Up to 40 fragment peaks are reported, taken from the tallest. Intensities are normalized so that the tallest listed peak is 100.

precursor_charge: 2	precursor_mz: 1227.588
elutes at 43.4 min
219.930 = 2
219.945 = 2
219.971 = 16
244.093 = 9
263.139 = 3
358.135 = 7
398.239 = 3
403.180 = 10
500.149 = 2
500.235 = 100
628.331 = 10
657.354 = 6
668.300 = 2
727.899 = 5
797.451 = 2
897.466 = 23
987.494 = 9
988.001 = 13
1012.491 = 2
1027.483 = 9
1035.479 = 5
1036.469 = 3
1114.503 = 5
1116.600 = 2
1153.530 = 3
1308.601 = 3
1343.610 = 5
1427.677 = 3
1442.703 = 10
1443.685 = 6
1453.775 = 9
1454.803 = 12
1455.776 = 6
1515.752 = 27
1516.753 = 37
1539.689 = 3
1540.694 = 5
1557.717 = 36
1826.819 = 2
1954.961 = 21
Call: VYIEQEQHSTQVDPTAKPPESA (fairly confident, 90%)
Modifications: none; Calculated mass: 2453.1710 Da; Matched intensity: 56%; Cleavages seen: 9 of 21; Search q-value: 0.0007; Protein: Ubiquinol-cytochrome c reductase complex assembly factor 6 (sloth2, B7Z0X7); Location: 40-61; Species: Drosophila melanogaster; Neutral mass: 2453.161 Da
Peak identities:
500.235 y5
1557.717 b13
897.466 y9
1954.961 b17
403.180 y4
628.331 y6
1442.703 b12
1027.483 b8
1343.610 b11
1114.503 b9
1540.694 b13-NH3
263.139 b2
398.239 int. PTAK
1539.689 b13-H2O
1427.677 y14
1012.491 y10

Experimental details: Taxon: Drosophila melanogaster. Dissected flight muscle (30 flies per sample) processed with iST kit (trypsin); peptides separated on 25 cm C18 nanoLC column, 100 min gradient; Q Exactive HF, data-dependent top-10 acquisition, label-free. Sample details: material: flight muscle. Protease: trypsin. Run on Q Exactive HF, fragmented with HCD.